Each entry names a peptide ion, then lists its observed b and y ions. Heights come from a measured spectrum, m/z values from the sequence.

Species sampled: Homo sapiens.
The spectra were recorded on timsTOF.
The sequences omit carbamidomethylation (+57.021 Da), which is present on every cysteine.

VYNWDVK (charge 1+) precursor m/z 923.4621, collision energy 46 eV
246.181; 5156 <y2>
263.139; 5000 <b2>
361.208; 10000 <y3>
547.287; 1769 <y4>
563.261; 5771 <b4>
661.330; 7925 <y5>
678.288; 2307 <b5>
824.394; 4231 <y6>

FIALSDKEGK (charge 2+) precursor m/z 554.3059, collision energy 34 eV
261.160; 3596 <b2>
333.177; 2266 <y3>
445.281; 2771 <b4>
461.272; 3274 <y4>
576.299; 3884 <y5>
663.331; 10000 <y6>
776.415; 3201 <y7>
847.452; 6221 <y8>
960.536; 2051 <y9>

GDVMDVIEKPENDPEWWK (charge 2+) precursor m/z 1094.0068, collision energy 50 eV
272.124; 3867 <b3>
333.192; 7266 <y2>
403.165; 5376 <b4>
519.271; 7734 <y3>
617.260; 6699 <b6>
745.367; 5850 <y5>
860.394; 1792 <y6>
1084.534; 10000 <b10>

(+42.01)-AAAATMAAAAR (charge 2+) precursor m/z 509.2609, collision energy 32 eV
185.092; 7969 <b2>
317.193; 9429 <y3>
327.166; 6421 <b4>
388.230; 3171 <y4>
428.214; 3577 <b5>
459.267; 4146 <y5>
590.308; 10000 <y6>
691.356; 5771 <y7>
762.393; 7886 <y8>
833.430; 2764 <y9>
904.467; 7236 <y10>